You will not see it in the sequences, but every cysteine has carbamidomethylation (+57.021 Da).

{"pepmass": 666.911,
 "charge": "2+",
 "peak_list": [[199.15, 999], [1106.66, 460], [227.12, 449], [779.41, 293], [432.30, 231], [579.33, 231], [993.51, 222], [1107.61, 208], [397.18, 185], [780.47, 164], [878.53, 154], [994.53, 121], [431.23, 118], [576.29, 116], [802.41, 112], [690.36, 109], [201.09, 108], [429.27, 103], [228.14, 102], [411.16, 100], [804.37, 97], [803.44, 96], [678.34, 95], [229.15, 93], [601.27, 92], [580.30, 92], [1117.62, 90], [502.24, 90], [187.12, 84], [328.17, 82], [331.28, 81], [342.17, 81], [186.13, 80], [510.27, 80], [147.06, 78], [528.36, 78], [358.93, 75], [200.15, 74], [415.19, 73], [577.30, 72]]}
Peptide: IILDVTVFTAIK, 99%
Mods: none
Calculated mass: 1331.8064 Da
Matched intensity: 63%
Bonds covered: 9 of 11
Precursor neutral mass: 1331.807 Da
Residues whose order the peaks leave open: A10-I11
Fragment assignments: 147.06 y1, 199.15 a2, 227.12 b2, 331.28 y3, 415.19 y4-NH3, 432.30 y4, 579.33 y5, 580.30 y5+i, 678.34 y6, 779.41 y7, 780.47 y7+i, 878.53 y8, 993.51 y9, 994.53 y9+i, 1106.66 y10, 1107.61 y10+i

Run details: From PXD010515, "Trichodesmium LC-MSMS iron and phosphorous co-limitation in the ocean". Source organism: Trichodesmium erythraeum IMS101. Sample details: strain: IMS101. The proteins had been digested by trypsin. Spectrometer: Orbitrap Fusion. Fragment masses are of low resolution, good to about 0.5 m/z.